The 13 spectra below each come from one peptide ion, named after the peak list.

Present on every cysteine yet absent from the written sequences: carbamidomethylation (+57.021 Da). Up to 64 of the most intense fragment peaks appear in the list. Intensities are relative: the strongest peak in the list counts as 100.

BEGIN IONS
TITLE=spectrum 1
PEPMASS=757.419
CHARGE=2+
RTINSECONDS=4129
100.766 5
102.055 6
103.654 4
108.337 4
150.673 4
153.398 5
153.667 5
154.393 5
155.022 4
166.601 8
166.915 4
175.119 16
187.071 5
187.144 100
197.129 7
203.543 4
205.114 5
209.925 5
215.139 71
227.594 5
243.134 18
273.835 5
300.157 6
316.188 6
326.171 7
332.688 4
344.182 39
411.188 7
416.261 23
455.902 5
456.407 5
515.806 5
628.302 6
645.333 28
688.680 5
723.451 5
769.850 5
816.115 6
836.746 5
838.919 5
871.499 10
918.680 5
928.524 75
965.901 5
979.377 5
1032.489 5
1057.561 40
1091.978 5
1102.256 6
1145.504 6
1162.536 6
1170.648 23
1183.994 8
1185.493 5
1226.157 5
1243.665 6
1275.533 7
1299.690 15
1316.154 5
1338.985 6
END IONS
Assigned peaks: 102.06 is immonium E | 175.12 is y_1 | 187.07 is int(Q(deam)G) | 187.14 is a_2 | 197.13 is b_2-H2O | 215.14 is b_2 | 243.13 is int(LE) | 300.16 is int(LQ(deam)G) | 316.19 is a_3 | 326.17 is b_3-H2O | 344.18 is b_3 | 416.26 is y_3 | 628.30 is y_5-NH3 | 645.33 is y_5 | 871.50 is y_7 | 928.52 is y_8 | 1057.56 is y_9 | 1170.65 is y_10 | 1299.69 is y_11
ID: TLELQ(deam)GLINDLQR [0.99]

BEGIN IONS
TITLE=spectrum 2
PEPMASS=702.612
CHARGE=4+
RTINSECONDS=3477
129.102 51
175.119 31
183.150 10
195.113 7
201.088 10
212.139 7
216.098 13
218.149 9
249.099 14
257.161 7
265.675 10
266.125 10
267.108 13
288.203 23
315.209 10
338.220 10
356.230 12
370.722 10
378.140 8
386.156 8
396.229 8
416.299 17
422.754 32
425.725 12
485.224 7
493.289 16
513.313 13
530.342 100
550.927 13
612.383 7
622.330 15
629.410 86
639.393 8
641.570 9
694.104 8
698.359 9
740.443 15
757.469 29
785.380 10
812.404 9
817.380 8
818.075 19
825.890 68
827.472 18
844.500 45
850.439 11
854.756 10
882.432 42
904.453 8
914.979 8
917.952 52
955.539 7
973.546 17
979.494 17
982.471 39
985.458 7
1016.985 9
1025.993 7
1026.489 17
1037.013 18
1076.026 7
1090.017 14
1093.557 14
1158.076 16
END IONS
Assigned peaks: 175.12 is y_1 | 201.09 is int(EA) | 216.10 is int(SQ) | 249.10 is int(HE-H2O) | 257.16 is y_4-NH3++ | 265.68 is y_4++ | 266.13 is int(QH) | 267.11 is int(HE) | 288.20 is y_2 | 315.21 is y_5++ | 338.22 is b_3-H2O | 356.23 is b_3 | 370.72 is y_6-NH3++ | 416.30 is y_3 | 422.75 is y_7++ | 425.73 is b_7++ | 493.29 is b_4 | 513.31 is y_4-NH3 | 530.34 is y_4 | 550.93 is b_14+++ | 612.38 is y_5-NH3 | 622.33 is b_5 | 629.41 is y_5 | 698.36 is parent-NH3++++ | 740.44 is y_6-NH3 | 757.47 is y_6 | 817.38 is b_14-NH3++ | 818.08 is y_21+++ | 825.89 is b_14++ | 827.47 is y_7-NH3 | 844.50 is y_7 | 850.44 is b_7 | 882.43 is b_15++ | 914.98 is y_16++ | 917.95 is b_16++ | 955.54 is y_8-H2O | 973.55 is y_8 | 979.49 is b_8 | 982.47 is b_17++ | 1016.99 is b_18-H2O++ | 1025.99 is b_18++ | 1026.49 is b_18++ iso1 | 1037.01 is y_18++ | 1090.02 is b_19++ | 1093.56 is y_19++ | 1158.08 is y_20++
ID: KVQHELDEAEERADIAESQVNKLR [0.99]

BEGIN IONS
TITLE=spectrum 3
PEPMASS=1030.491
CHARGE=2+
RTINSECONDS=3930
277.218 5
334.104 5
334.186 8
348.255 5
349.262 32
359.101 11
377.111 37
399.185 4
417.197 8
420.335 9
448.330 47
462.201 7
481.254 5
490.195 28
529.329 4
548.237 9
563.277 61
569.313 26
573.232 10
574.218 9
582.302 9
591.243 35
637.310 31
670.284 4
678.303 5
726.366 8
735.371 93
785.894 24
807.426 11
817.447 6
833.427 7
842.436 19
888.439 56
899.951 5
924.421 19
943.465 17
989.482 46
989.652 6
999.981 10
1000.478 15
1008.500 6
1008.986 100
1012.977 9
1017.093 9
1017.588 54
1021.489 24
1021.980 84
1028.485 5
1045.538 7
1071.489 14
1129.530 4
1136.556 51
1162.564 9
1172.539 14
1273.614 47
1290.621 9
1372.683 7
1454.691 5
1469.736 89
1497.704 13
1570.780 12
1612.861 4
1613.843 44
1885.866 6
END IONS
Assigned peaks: 334.19 is int(PVH) | 359.10 is b_3-H2O | 377.11 is b_3 | 417.20 is int(SDLT) | 462.20 is a_4 | 481.25 is int(PVHF) | 490.20 is b_4 | 563.28 is y_5 | 573.23 is b_5-H2O | 582.30 is int(PVHFT) | 591.24 is b_5 | 637.31 is y_11++ | 670.28 is b_6-H2O | 678.30 is y_6 | 726.37 is y_13-H2O++ | 735.37 is y_13++ | 785.89 is y_14++ | 833.43 is y_15-H2O++ | 842.44 is y_15++ | 888.44 is y_8 | 899.95 is y_16++ | 924.42 is b_8 | 943.47 is y_17++ | 989.48 is y_9 | 1021.49 is parent-H2O++ | 1021.98 is parent-NH3++ | 1071.49 is b_9 | 1136.56 is y_10 | 1172.54 is b_10 | 1273.61 is y_11 | 1372.68 is y_12 | 1469.74 is y_13 | 1497.70 is b_13 | 1570.78 is y_14 | 1885.87 is b_17
ID: (carb)-MSDLTPVHFTPLDSSVDR [0.99]

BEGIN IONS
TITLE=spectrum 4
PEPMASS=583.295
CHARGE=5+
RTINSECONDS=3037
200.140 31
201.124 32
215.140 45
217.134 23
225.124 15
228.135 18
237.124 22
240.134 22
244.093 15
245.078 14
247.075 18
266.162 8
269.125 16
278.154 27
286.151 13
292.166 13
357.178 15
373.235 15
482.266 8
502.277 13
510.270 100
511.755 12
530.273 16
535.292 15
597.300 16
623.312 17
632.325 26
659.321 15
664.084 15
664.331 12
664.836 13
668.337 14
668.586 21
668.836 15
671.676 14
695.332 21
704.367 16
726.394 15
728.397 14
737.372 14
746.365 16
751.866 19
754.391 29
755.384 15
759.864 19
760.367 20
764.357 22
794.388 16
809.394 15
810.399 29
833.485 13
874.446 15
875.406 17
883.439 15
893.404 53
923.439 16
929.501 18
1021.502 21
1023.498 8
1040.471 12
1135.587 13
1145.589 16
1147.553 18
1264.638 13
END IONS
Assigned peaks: 200.14 is int(NI-CO) | 215.14 is a_2 | 225.12 is b_2-H2O | 228.14 is int(NI) | 244.09 is int(EN) | 245.08 is int(DE) | 278.15 is y_2 | 286.15 is int(ER) | 292.17 is int(YK) | 357.18 is int(ENI) | 510.27 is b_4-H2O | 530.27 is int(ERPF) | 535.29 is y_4 | 623.31 is y_10-H2O++ | 632.33 is y_10++ | 737.37 is y_12-NH3++ | 746.37 is y_6-H2O | 754.39 is b_6-H2O | 755.38 is b_6-NH3 | 759.86 is b_12-H2O++ | 760.37 is b_12-NH3++ | 764.36 is y_6 | 810.40 is y_13++ | 874.45 is y_14++ | 875.41 is y_7-H2O | 883.44 is b_7-H2O | 893.40 is y_7 | 1021.50 is y_8 | 1147.55 is b_9-H2O
ID: EIERPFETYKENIELKENDEKMK [0.90]

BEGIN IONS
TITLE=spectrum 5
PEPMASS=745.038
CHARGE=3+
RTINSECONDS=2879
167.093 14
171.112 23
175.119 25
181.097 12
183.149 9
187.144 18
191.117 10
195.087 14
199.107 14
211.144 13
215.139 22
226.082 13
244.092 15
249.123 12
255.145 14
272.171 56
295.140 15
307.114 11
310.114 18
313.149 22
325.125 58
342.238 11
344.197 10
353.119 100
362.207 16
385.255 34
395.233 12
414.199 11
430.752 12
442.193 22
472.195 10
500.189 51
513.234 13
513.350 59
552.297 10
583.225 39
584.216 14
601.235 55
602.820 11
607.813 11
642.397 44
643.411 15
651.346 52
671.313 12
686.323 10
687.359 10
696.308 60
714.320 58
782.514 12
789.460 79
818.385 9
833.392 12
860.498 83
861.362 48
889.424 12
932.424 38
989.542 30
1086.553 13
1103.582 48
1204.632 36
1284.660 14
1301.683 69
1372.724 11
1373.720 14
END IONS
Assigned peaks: 167.09 is int(GH-CO) | 171.11 is int(PT-CO) | 175.12 is y_1 | 181.10 is int(PT-H2O) | 183.15 is int(LP-CO) | 187.14 is int(TL-CO) | 195.09 is int(GH) | 199.11 is int(PT) | 211.14 is int(LP) | 215.14 is int(TL) | 226.08 is int(NE-H2O) | 244.09 is int(NE) | 249.12 is int(FT) | 255.15 is y_2-NH3 | 272.17 is y_2 | 295.14 is int(PTN-H2O) | 313.15 is int(PTN) | 325.13 is a_3 | 344.20 is int(FTL-H2O) | 353.12 is b_3 | 362.21 is int(FTL) | 385.26 is y_3 | 395.23 is y_6++ | 430.75 is y_7++ | 442.19 is int(PTNE) | 472.20 is a_4 | 500.19 is b_4 | 513.23 is int(PTNEA) | 513.35 is y_4 | 552.30 is y_9++ | 583.23 is b_5-H2O | 601.24 is b_5 | 602.82 is y_10++ | 642.40 is y_5 | 651.35 is y_11++ | 686.32 is a_6 | 696.31 is b_6-H2O | 714.32 is b_6 | 789.46 is y_6 | 860.50 is y_7 | 932.42 is b_8 | 989.54 is y_8 | 1086.55 is y_9-NH3 | 1103.58 is y_9 | 1204.63 is y_10 | 1284.66 is y_11-NH3 | 1301.68 is y_11 | 1372.72 is y_12 | 1373.72 is y_12 iso1
ID: (carb)-DGHFTLFAPTNEAFEKLPR [0.99]

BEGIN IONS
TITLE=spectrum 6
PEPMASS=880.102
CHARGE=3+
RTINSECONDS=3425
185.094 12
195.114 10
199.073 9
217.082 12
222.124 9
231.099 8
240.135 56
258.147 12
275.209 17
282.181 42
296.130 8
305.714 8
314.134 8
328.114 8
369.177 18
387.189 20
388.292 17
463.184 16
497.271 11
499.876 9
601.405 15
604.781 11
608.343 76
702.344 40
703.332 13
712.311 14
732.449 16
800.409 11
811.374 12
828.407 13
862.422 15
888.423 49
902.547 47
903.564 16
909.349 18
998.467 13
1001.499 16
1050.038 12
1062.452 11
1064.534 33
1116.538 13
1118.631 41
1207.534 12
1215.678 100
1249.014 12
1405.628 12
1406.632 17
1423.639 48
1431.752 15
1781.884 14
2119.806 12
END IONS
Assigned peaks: 185.09 is b_3-H2O++ | 199.07 is int(DT-H2O) | 217.08 is int(DT) | 231.10 is int(TE) | 240.14 is b_2-H2O | 258.15 is b_2 | 275.21 is y_2 | 314.13 is int(TDP) | 369.18 is b_3-H2O | 387.19 is b_3 | 388.29 is y_3 | 463.18 is int(PSYD) | 497.27 is b_4-H2O | 601.41 is y_5 | 608.34 is y_11++ | 712.31 is b_12++ | 732.45 is y_6 | 862.42 is b_7 | 902.55 is y_8 | 1118.63 is y_10 | 1207.53 is b_10 | 1215.68 is y_11 | 1405.63 is b_12-H2O | 1406.63 is b_12-H2O iso1 | 1423.64 is b_12 | 1431.75 is y_13
ID: EKEKPSYDTETDPSEGLMNVLKK [0.99]

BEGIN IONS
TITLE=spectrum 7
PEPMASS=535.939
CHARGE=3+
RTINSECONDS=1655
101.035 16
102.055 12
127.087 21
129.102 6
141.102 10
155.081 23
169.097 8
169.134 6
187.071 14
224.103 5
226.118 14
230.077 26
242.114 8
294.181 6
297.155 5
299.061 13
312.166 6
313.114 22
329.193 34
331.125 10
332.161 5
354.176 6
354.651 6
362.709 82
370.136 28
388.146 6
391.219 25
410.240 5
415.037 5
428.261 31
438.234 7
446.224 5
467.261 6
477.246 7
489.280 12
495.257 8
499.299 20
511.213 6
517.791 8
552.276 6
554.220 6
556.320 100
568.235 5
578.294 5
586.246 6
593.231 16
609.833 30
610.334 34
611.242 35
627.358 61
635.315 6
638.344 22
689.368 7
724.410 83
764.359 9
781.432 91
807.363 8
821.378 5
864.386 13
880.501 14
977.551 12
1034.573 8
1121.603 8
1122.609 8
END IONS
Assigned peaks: 101.04 is b_1 | 102.06 is immonium E | 127.09 is int(GP-CO) | 141.10 is int(PA-CO) | 155.08 is int(GP) | 169.10 is int(PA) | 224.10 is int(GPS-H2O) | 226.12 is int(GPA) | 230.08 is b_2 | 242.11 is int(GPS) | 297.16 is int(PAGA) | 312.17 is y_3-NH3 | 313.11 is b_3-H2O | 329.19 is y_3 | 331.13 is b_3 | 362.71 is y_8++ | 370.14 is b_4-H2O | 388.15 is b_4 | 391.22 is y_9++ | 428.26 is y_4 | 438.23 is int(PSGPV) | 489.28 is y_11++ | 495.26 is int(PSGPVG) | 499.30 is y_5 | 517.79 is y_12++ | 554.22 is b_6-H2O | 556.32 is y_6 | 609.83 is y_14++ | 610.33 is y_7-NH3 | 611.24 is b_7-H2O | 627.36 is y_7 | 638.34 is y_15++ | 724.41 is y_8 | 781.43 is y_9 | 807.36 is b_9-H2O | 864.39 is b_10-H2O | 880.50 is y_10 | 977.55 is y_11 | 1034.57 is y_12 | 1121.60 is y_13 | 1122.61 is y_13 iso1
ID: (carb)-GETGPSGPVGPAGAVGPR [0.99]

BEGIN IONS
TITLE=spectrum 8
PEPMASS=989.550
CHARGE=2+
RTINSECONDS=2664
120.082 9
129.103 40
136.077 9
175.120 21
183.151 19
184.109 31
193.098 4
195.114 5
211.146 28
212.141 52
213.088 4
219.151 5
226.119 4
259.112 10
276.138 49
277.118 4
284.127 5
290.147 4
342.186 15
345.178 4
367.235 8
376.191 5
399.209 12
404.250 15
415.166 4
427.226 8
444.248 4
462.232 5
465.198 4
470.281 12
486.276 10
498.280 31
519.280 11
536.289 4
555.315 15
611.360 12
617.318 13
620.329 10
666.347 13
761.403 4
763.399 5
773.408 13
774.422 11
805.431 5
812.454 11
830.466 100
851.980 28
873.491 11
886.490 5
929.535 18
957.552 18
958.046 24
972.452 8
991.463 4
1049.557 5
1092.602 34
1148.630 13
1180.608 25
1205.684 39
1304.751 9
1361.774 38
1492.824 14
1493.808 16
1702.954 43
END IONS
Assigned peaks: 129.10 is y_1-H2O | 136.08 is immonium Y | 183.15 is int(PL-CO) | 211.15 is int(PL) | 212.14 is b_2-CH4SO | 259.11 is b_2-NH3 | 276.14 is b_2 | 342.19 is int(PLM) | 345.18 is int(TDK) | 399.21 is int(PLMG) | 404.25 is y_3 | 470.28 is int(KPLM) | 486.28 is b_4 | 498.28 is int(PLMGV) | 519.28 is y_4 | 555.32 is int(PLTDK) | 611.36 is int(PLMGVI) | 617.32 is b_5 | 620.33 is y_5 | 773.41 is b_7 | 812.45 is y_7-H2O | 830.47 is y_7 | 851.98 is b_15++ | 886.49 is b_8 | 929.54 is y_8 | 957.55 is parent-CH4SO++ | 958.05 is parent-CH4SO++ iso1 | 1049.56 is b_9 | 1092.60 is y_9 | 1148.63 is b_10 | 1205.68 is y_10 | 1304.75 is y_11 | 1361.77 is y_12 | 1492.82 is y_13
ID: M(ox)KPLMGVIYVPLTDKEK [0.99]

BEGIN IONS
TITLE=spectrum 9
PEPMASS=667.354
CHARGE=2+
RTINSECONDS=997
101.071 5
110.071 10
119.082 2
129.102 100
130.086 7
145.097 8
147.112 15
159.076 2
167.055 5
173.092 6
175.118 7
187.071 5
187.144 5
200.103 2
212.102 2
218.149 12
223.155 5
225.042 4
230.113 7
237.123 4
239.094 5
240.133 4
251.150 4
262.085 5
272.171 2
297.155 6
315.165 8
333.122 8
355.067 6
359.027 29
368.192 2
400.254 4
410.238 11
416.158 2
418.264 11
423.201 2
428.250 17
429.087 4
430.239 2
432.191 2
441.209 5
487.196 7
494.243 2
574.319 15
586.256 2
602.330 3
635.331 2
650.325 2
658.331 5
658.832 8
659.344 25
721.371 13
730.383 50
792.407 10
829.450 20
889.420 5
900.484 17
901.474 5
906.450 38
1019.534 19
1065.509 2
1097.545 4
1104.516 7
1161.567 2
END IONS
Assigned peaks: 129.10 is y_1-H2O | 130.09 is y_1-NH3 | 147.11 is y_1 | 159.08 is a_2 | 187.07 is b_2 | 218.15 is y_2 | 297.16 is b_3-H2O | 315.17 is b_3 | 400.25 is y_4-H2O | 410.24 is b_4-H2O | 418.26 is y_4 | 428.25 is b_4 | 574.32 is y_11++ | 658.83 is parent-NH3++ | 721.37 is y_7 | 792.41 is y_8 | 889.42 is y_9-NH3 | 906.45 is y_9 | 1019.53 is y_10
ID: GEKINASTDSLAK [0.99]

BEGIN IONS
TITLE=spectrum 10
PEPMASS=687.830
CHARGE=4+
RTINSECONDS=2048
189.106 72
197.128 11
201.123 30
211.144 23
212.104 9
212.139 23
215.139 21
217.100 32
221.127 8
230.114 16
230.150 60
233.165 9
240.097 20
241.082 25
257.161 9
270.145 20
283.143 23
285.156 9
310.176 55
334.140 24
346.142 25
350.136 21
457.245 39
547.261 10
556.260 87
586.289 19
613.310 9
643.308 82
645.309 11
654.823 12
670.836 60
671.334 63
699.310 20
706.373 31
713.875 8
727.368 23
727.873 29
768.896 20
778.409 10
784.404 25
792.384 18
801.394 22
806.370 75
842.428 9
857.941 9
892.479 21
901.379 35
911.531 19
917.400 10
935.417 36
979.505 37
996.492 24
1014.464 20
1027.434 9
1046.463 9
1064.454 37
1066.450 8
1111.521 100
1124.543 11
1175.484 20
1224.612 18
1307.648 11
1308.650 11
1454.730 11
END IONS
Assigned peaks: 212.14 is b_2-H2O | 230.15 is b_2 | 310.18 is y_2 | 334.14 is int(GEF) | 350.14 is int(EYG) | 457.25 is y_3 | 586.29 is y_4 | 643.31 is y_5 | 806.37 is y_6 | 917.40 is y_7-H2O | 935.42 is y_7 | 1064.45 is y_8 | 1175.48 is y_9-NH3
ID: TKPIWTRNTEDITQEEYGEFYK [0.90]

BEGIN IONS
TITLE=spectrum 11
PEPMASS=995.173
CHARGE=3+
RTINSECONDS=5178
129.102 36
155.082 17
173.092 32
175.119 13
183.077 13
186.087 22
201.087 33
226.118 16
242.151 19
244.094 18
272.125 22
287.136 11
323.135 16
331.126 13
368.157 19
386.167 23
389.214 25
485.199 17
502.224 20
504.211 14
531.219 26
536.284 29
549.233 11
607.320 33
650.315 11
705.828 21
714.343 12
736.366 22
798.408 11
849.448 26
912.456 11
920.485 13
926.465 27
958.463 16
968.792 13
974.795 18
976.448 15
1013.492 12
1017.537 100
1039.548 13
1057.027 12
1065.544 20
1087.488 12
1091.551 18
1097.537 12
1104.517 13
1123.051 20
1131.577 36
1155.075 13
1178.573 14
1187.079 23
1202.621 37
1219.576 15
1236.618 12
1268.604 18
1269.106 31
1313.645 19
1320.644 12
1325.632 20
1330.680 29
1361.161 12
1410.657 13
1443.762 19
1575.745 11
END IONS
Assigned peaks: 129.10 is y_1-H2O | 287.14 is b_2 | 331.13 is int(DQS) | 389.21 is y_4 | 485.20 is b_4-NH3 | 502.22 is b_4 | 536.28 is y_5 | 607.32 is y_6 | 650.32 is b_12++ | 705.83 is b_13-NH3++ | 714.34 is b_13++ | 736.37 is y_7 | 849.45 is y_8 | 920.49 is y_9 | 1017.54 is y_10 | 1091.55 is y_21-H2O++ | 1131.58 is y_11 | 1202.62 is y_12 | 1313.65 is y_13-NH3 | 1330.68 is y_13 | 1410.66 is b_13-NH3 | 1443.76 is y_14
ID: (carb)-KDQSPGKGTLEDQIIQANPALEAFGNAK [0.99]

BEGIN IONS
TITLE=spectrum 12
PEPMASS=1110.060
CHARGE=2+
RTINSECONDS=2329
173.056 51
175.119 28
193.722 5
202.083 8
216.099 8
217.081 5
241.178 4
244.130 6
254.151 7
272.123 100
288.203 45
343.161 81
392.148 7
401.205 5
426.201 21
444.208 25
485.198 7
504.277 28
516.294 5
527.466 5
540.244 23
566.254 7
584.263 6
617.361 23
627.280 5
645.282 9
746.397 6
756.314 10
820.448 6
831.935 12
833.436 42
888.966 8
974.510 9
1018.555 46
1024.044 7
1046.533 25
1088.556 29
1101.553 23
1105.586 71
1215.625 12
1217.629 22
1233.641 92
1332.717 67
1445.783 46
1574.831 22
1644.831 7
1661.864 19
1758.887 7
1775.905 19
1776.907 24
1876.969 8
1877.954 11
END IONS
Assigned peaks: 173.06 is b_1 | 175.12 is y_1 | 202.08 is int(NS) | 216.10 is int(TN) | 217.08 is int(SE) | 244.13 is a_2 | 272.12 is b_2 | 288.20 is y_2 | 343.16 is b_3 | 426.20 is b_4-H2O | 444.21 is b_4 | 504.28 is y_4 | 540.24 is b_5-H2O | 617.36 is y_5 | 627.28 is b_6-H2O | 645.28 is b_6 | 746.40 is y_6 | 756.31 is b_7-H2O | 833.44 is y_7 | 974.51 is y_18++ | 1018.56 is y_9 | 1024.04 is y_19++ | 1088.56 is y_10-NH3 | 1101.55 is parent-NH3++ | 1105.59 is y_10 | 1215.63 is y_11-H2O | 1233.64 is y_11 | 1332.72 is y_12 | 1445.78 is y_13 | 1574.83 is y_14 | 1644.83 is y_15-NH3 | 1661.86 is y_15 | 1758.89 is y_16-NH3 | 1775.91 is y_16 | 1776.91 is y_16 iso1 | 1876.97 is y_17
ID: (carb)-EVATNSELVQSGKSEISELR [0.99]

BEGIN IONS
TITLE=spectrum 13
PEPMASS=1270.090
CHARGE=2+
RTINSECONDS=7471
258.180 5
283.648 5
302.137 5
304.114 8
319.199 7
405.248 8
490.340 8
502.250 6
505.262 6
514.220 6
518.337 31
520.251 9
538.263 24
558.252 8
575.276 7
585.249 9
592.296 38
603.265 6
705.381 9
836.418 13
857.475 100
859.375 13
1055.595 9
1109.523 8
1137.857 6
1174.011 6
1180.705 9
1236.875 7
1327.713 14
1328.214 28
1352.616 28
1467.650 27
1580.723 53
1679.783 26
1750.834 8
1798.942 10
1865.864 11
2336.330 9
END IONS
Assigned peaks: 302.14 is b_3 | 304.11 is int(TSD) | 319.20 is y_3 | 505.26 is y_5 | 575.28 is y_6-NH3 | 585.25 is b_6-H2O | 592.30 is y_6 | 603.27 is b_6 | 705.38 is y_7 | 836.42 is y_8 | 859.38 is b_9 | 1109.52 is y_10 | 1352.62 is y_13 | 1467.65 is y_14 | 1580.72 is y_15 | 1679.78 is y_16 | 1750.83 is y_17
ID: AETSDVANAVLDGADCIMLSGETAK as its M+1 isotope [0.90]

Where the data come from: Derived from Homo sapiens. Digest: trypsin. Acquired with HCD fragmentation.